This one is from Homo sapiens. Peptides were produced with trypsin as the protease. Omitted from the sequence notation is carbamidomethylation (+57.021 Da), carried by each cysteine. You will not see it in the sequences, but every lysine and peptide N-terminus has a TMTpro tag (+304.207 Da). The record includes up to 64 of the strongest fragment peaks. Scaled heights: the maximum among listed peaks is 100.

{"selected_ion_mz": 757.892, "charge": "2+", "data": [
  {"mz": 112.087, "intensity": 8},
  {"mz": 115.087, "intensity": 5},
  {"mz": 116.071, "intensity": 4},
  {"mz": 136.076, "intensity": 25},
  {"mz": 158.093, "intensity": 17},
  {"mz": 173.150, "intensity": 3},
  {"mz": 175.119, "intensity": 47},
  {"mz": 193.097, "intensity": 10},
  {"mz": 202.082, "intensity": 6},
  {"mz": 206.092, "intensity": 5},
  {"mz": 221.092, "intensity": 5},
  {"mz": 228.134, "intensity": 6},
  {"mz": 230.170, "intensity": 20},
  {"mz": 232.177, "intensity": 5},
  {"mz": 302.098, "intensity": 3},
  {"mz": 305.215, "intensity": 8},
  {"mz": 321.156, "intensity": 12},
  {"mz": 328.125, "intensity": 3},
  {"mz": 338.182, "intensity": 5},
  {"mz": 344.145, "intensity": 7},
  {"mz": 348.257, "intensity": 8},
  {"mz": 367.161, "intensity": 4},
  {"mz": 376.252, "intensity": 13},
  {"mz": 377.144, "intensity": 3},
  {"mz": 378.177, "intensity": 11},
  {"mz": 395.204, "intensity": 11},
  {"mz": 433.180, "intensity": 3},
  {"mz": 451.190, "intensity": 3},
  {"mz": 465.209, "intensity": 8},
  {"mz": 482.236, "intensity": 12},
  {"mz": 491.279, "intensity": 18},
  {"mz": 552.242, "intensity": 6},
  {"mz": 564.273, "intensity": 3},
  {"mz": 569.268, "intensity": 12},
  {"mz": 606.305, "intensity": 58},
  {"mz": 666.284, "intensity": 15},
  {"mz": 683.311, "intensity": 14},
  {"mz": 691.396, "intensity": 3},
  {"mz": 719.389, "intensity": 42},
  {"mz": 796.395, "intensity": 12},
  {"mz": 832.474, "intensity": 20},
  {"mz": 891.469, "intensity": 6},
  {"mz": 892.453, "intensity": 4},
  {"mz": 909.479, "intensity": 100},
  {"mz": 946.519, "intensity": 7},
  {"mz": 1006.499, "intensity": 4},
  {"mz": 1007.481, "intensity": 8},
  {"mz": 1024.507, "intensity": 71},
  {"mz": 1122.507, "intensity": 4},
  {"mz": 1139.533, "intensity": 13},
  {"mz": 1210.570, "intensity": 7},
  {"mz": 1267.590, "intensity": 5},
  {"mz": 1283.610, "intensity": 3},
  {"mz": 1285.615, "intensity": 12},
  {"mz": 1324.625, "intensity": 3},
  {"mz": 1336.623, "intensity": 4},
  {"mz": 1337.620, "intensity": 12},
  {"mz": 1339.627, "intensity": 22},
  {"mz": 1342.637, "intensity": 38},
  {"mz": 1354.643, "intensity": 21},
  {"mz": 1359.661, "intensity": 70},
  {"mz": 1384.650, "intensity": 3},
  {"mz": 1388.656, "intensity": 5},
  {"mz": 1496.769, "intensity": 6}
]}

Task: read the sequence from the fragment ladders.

Since the precursor at m/z 757.892 has charge 2+, its neutral mass is 1513.769 Da.

y ions read from the C-terminal end; the starting point is water plus a proton (19.018):
y1 175.119: +156.101 = R
y2 338.182: +163.063 = Y
y3 395.204: +57.022 = G
y4 482.236: +87.032 = S
y5 569.268: +87.032 = S
y6 683.311: +114.043 = N
y7 796.395: +113.084 = L/I
y8 909.479: +113.084 = L/I
y9 1024.507: +115.028 = D
y10 1139.533: +115.026 = D
Mass difference, last y ion to MH+: 375.24 = A with the terminal +304.21

Reading the b ions from the N-terminus, with a proton (1.007) as the start:
b1 376.252: +375.245 = A with the terminal +304.21
b2 491.279: +115.027 = D
b3 606.305: +115.026 = D
b4 719.389: +113.084 = L/I
b5 832.474: +113.085 = L/I
b6 946.519: +114.045 = N

Sequence matched: ADDIINSSGYR (theoretical mass 1513.770 Da). Note that the steps do not separate L from I.

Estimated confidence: 0.99
Matched peaks: 909.48 -> y8, 1024.51 -> y9, 606.31 -> b3, 175.12 -> y1, 719.39 -> b4, 136.08 -> Y immonium, 832.47 -> b5, 491.28 -> b2, 158.09 -> y1-17, 666.28 -> y6-17, 683.31 -> y6, 1139.53 -> y10, 376.25 -> b1, 569.27 -> y5, 482.24 -> y4, 321.16 -> y2-17, 796.40 -> y7, 378.18 -> y3-17, 395.20 -> y3, 193.10 -> int GY-28, 465.21 -> y4-17, 112.09 -> R-17 immonium, 1007.48 -> y9-17, 348.26 -> a1, 305.22 -> tag ion, 946.52 -> b6, 344.15 -> int DDI, 891.47 -> y8-18, 552.24 -> y5-17, 202.08 -> int NS, 228.13 -> int IN, 221.09 -> int GY, 338.18 -> y2, 1006.50 -> y9-18, 892.45 -> y8-17, 1122.51 -> y10-17, 691.40 -> a4